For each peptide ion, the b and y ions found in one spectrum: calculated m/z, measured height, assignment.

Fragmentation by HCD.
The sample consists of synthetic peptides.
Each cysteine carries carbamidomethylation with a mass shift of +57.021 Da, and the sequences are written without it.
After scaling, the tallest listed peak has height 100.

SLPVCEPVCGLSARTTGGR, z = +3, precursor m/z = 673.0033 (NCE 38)
175.119 <5> (y1)
201.123 <5> (b2)
298.176 <2> (b3)
390.210 <2> (y4)
403.217 <2> (y8²⁺)
488.270 <4> (y10²⁺)
491.257 <4> (y5)
568.285 <9> (y11²⁺)
617.820 <6> (y12²⁺)
666.346 <100> (y13²⁺)
730.867 <20> (y14²⁺)
810.883 <83> (y15²⁺)
860.417 <27> (y16²⁺)
908.943 <23> (y17²⁺)
1331.685 <1> (y13)

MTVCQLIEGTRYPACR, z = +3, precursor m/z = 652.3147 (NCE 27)
175.119 <3> (y1)
233.095 <16> (b2)
332.164 <1> (b3)
490.740 <9> (y8²⁺)
492.194 <1> (b4)
503.239 <2> (y4)
555.261 <9> (y9²⁺)
611.803 <18> (y10²⁺)
668.346 <21> (y11²⁺)
732.375 <42> (y12²⁺)
812.390 <100> (y13²⁺)
861.924 <73> (y14²⁺)
912.448 <36> (y15²⁺)

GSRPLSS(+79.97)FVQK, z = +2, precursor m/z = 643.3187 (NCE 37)
145.061 <4> (b2)
147.113 <100> (y1)
275.171 <59> (y2)
301.162 <68> (b3)
374.240 <14> (y3)
511.299 <46> (b5)
521.308 <9> (y4)
598.331 <16> (b6)
1139.525 <6> (b10)

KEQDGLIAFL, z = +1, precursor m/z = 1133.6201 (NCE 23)
386.203 <4> (b3)
501.230 <59> (b4)
558.252 <3> (b5)
633.397 <3> (y6)
671.336 <32> (b6)
784.420 <86> (b7)
855.457 <85> (b8)
876.483 <6> (y8)
1002.525 <100> (b9)
1005.525 <6> (y9)

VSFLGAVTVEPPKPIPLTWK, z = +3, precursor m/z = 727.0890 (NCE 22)
187.108 <13> (b2)
334.176 <17> (b3)
447.260 <16> (b4)
504.282 <3> (b5)
547.324 <1> (y4)
575.319 <5> (b6)
588.861 <11> (y10²⁺)
644.377 <2> (y5)
653.382 <2> (y11²⁺)
674.387 <3> (b7)
702.916 <6> (y12²⁺)
753.440 <17> (y13²⁺)
802.974 <18> (y14²⁺)
838.493 <15> (y15²⁺)
867.003 <100> (y16²⁺)
923.545 <25> (y17²⁺)
924.037 <27> (b18²⁺)
997.080 <22> (y18²⁺)
1003.546 <1> (b10)
1040.596 <12> (y19²⁺)
1176.714 <2> (y10)